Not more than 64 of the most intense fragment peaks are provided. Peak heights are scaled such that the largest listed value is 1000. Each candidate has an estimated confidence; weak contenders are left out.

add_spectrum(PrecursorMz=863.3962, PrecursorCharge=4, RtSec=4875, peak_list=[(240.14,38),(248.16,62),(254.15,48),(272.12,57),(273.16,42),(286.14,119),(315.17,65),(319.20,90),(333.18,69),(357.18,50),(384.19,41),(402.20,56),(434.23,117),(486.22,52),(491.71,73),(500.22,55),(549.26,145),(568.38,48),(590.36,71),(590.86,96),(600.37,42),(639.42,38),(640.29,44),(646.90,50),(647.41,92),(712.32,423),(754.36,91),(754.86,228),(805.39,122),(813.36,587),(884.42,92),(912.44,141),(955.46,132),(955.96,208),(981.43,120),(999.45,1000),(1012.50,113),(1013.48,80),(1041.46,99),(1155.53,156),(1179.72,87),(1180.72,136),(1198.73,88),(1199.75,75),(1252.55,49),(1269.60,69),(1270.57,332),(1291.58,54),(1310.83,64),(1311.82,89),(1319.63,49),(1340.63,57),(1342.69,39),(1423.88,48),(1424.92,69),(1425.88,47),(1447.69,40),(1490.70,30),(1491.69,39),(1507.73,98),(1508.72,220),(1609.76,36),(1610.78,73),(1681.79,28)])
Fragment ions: y2 (248.16); GVD internal (272.12); b3 (286.14); K[Carboxymethyl]Q internal (315.17); y3 (319.20); b4 (357.18); y4 (434.23); b5 (486.22); y8-17^2 (491.71); y8^2 (500.22); y5 (549.26); b7-18 (640.29); y6 (712.32); y7 (813.36); y8-18 (981.43); y8 (999.45); b19^2 (1041.46); y10 (1155.53); y11-18 (1252.55); y11 (1270.57); b12 (1319.63); b13 (1447.69); b14 (1610.78); b15 (1681.79)
Sequence: AVDAETAEKAFK[Carboxymethyl]QYANDNGVDGVWTYDDATK
Confidence in the match: 35%
Close rivals: AVDAETAEK[Carboxymethyl]AFKQYANDNGVDGVWTYDDATK, probability 35%; none of these, probability 30%
The peaks do not settle the modification site.
Measured neutral mass: 3449.556 Da

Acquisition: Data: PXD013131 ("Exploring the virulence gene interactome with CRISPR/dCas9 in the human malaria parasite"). organism=Plasmodium falciparum 3D7. Sample details: strain: 3D7. Proteolysis was carried out with trypsin. Mass spectrometer Q Exactive HF-X, fragmentation HCD.